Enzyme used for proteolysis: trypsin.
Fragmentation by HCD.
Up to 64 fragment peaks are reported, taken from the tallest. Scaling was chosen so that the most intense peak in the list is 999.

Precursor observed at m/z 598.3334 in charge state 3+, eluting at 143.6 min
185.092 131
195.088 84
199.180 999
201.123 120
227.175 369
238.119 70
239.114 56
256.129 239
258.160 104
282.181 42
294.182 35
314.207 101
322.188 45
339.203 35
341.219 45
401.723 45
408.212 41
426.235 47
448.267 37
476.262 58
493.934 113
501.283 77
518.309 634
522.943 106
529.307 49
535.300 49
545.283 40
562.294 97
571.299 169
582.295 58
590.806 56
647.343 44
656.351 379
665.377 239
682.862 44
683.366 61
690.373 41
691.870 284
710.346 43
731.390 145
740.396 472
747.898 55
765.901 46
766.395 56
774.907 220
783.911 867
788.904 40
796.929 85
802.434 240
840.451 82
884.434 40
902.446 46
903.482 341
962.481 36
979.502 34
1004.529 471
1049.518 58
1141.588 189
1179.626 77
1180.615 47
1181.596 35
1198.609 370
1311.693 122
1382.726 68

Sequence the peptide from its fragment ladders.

Given a precursor m/z of 598.3334 and a charge of 3+, the neutral mass equals 1791.978 Da.

y series, reading in from the C-terminus, initial value water plus a proton (19.018):
y2 322.188: +303.170 = a gap consistent with F + R
y4 518.309: +196.121 = a gap consistent with P + V
y5 665.377: +147.068 = F
y6 802.434: +137.057 = H
y7 903.482: +101.048 = T
y8 1004.529: +101.047 = T
y9 1141.588: +137.059 = H
y10 1198.609: +57.021 = G
y11 1311.693: +113.084 = L/I
y12 1382.726: +71.033 = A
Spacing between the final y ion and MH+: 410.26 = an unassigned stretch

b series, read from the N-terminus, beginning at a proton (1.007):
b2 227.175: +226.168 = maybe L/I + L/I
b3 314.207: +87.032 = S

b 314.207 plus y 1382.726 differs from the neutral mass plus two protons by 97.06 = P

These steps get as far as (226.168 Da)SPALGHTTHF(196.121 Da)(303.170 Da), leaving the gaps open. Leu and Ile weigh the same, so both are written L.

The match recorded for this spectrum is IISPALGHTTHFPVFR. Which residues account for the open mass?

226.168: II, 226.168 by calculation
196.121: PV, 196.121 by calculation
303.170: FR, 303.170 by calculation
Peptide mass: 1791.978 Da (calculated).

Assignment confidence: 99%
Identified fragments: {"185.092": "internal-SP", "195.088": "internal-GH", "199.180": "a(2)", "201.123": "internal-IS", "227.175": "b(2)", "238.119": "internal-SPA-18", "239.114": "internal-HT", "256.129": "internal-SPA", "282.181": "internal-PAL", "314.207": "b(3)", "322.188": "y(2)", "339.203": "internal-PALG", "401.723": "y(6)^2", "476.262": "internal-PALGH", "493.934": "y(13)^3", "501.283": "y(4)-17", "518.309": "y(4)", "522.943": "y(14)^3", "562.294": "y(9)-18^2", "571.299": "y(9)^2", "590.806": "y(10)-18^2", "647.343": "y(11)-18^2", "656.351": "y(11)^2", "665.377": "y(5)", "682.862": "y(12)-18^2", "683.366": "y(12)-18^2 iso1", "691.870": "y(12)^2", "731.390": "y(13)-18^2", "740.396": "y(13)^2", "774.907": "y(14)-18^2", "783.911": "y(14)^2", "802.434": "y(6)", "840.451": "y(15)^2", "903.482": "y(7)", "1004.529": "y(8)", "1141.588": "y(9)", "1198.609": "y(10)", "1311.693": "y(11)", "1382.726": "y(12)"}